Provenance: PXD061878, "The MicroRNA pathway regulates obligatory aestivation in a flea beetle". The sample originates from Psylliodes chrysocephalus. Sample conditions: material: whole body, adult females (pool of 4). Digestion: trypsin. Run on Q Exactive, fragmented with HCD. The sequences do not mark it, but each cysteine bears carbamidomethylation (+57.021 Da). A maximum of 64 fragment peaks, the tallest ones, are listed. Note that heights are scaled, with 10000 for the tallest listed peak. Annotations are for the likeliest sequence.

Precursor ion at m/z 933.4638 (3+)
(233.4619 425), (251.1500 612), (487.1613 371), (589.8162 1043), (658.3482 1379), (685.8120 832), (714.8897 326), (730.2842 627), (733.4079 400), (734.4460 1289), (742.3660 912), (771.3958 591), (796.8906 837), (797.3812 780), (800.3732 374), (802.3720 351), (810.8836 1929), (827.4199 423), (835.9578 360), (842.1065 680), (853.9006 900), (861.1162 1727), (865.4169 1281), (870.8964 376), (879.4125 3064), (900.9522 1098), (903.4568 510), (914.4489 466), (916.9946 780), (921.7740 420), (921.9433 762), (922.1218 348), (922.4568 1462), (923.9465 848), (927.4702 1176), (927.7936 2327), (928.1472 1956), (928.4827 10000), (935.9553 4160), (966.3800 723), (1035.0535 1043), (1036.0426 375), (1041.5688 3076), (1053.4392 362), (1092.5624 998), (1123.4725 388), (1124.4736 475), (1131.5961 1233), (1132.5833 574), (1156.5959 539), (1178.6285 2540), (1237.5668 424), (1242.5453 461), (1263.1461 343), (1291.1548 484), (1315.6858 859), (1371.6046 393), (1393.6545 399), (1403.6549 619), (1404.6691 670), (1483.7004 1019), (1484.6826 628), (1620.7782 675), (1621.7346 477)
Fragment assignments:
m/z 928.48: y8
m/z 1041.57: y9
m/z 1178.63: y10
m/z 589.82: y10++
m/z 1315.69: y11
m/z 658.35: y11++
m/z 714.89: y12++
m/z 916.99: y15++
m/z 1035.05: y17++
m/z 1092.56: y18++
m/z 842.11: y21+++
m/z 1291.15: y22++
m/z 861.12: y22+++
m/z 487.16: b5
m/z 730.28: b7
m/z 1242.55: b11
m/z 685.81: b12++
m/z 1483.70: b13
m/z 810.88: b14++
m/z 879.41: b15++
m/z 935.96: b16++
m/z 802.37: b14-NH3++
m/z 870.90: b15-NH3++
m/z 927.47: prec-H2O+++
m/z 927.79: prec-NH3+++
m/z 251.15: int LH
Potential peptides:
1. GCGPDKDHVYLQLHHLPSEQLAQR - 0.90
Modified residues: only the fixed ones; Molecular formula: C121H188N38O37S; Theoretical neutral mass: 2797.3718 Da; Matched intensity: 62%; Backbone bonds with an ion: 12 of 23; Protein: Succinate dehydrogenase [ubiquinone] flavoprotein subunit, mitochondrial (PSYICH_LOCUS6849, A0A9P0CTY8); Protein's organism: Psylliodes chrysocephalus; Residues the ladder does not order: G1-C2, P4-D5, H8-V9, Y10-L11, P17-R24